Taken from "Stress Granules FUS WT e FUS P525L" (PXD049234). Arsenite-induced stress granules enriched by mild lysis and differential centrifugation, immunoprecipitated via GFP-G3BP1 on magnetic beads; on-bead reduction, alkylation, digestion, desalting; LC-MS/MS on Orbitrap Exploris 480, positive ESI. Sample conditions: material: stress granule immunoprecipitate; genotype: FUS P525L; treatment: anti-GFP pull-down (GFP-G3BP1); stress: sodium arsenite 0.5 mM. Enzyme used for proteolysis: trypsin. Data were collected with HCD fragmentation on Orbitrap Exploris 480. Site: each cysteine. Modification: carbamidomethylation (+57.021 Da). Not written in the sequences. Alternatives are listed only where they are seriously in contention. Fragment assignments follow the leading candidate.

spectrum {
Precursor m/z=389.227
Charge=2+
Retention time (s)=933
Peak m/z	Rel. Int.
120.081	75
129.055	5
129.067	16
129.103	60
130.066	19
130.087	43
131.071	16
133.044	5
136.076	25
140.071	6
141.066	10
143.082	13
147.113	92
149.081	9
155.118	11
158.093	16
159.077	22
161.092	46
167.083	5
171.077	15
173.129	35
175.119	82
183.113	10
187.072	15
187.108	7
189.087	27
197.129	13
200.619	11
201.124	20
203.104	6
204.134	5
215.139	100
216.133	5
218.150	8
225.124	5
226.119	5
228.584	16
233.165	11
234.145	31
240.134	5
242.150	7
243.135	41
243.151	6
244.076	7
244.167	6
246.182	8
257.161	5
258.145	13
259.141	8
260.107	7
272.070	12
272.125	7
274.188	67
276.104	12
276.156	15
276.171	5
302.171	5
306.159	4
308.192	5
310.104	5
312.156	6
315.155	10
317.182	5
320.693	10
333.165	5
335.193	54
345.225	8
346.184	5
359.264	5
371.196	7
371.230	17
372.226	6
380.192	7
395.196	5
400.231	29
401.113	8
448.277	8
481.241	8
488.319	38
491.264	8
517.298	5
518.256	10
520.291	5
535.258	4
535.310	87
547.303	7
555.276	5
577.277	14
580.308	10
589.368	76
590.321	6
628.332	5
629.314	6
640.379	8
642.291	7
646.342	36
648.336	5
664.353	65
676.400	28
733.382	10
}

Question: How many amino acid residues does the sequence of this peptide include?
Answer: Its length is 7 residues.

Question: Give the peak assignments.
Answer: 175.119: y1 +R, 488.319: y4 +VLT, 589.368: y5 +T, 676.400: y6 +S, 189.087: b2 +TS, 158.093: y1-NH3, 259.141: y2-NH3, 372.226: y3-NH3, 171.077: b2-H2O, 272.125: b3-H2O, 371.196: b4-H2O, 161.092: a2

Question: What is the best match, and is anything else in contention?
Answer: TSTVLTR, 85%; none of these, 15%

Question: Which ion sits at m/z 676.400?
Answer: Ion: y6. m/z: 676.400. Corresponds to the last 6 residues (STVLTR), charge 1+.

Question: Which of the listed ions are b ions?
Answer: b2.